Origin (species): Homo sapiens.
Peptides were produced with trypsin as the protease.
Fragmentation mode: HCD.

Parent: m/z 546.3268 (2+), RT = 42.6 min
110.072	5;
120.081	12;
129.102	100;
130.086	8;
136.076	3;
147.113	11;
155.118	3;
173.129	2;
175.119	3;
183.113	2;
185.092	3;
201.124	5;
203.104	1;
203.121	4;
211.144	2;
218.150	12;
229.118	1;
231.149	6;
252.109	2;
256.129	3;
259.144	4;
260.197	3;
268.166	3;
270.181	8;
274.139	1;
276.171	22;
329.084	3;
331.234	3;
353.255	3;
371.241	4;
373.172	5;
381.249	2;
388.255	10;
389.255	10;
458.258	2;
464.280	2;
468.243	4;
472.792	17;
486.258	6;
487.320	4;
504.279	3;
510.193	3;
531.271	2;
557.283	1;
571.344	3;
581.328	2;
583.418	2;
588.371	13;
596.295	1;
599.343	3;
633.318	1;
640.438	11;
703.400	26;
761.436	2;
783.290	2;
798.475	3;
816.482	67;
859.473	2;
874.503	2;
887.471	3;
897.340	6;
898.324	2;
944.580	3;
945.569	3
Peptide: FKLN[Deamidated]TVGIAK
Assignment confidence: high, 99%
Modifications: deamidation on N4 | Precursor error: +0.4 ppm | Explained intensity: 76% | Bonds covered: 9 of 9 | Protein's organism: Homo sapiens | Measured neutral mass: 1090.639 Da | Residues the ladder does not order: none
Interpreted peaks: {"129.102": "y1-H2O", "816.482": "y8", "703.400": "y7", "276.171": "b2", "472.792": "y9++", "588.371": "y6", "120.081": "Imm-F", "218.150": "y2", "147.113": "y1", "389.255": "b3", "388.255": "y4", "270.181": "int VGI", "130.086": "y1-NH3", "373.172": "int N[Deamidated]TVG", "201.124": "y2-NH3", "487.320": "y5", "371.241": "b3-H2O", "259.144": "b2-NH3", "504.279": "b4", "571.344": "y6-NH3", "944.580": "y9", "798.475": "y8-H2O", "331.234": "y3", "458.258": "int KLN[Deamidated]T", "464.280": "y9-NH3++", "874.503": "b8", "229.118": "int LN[Deamidated]"}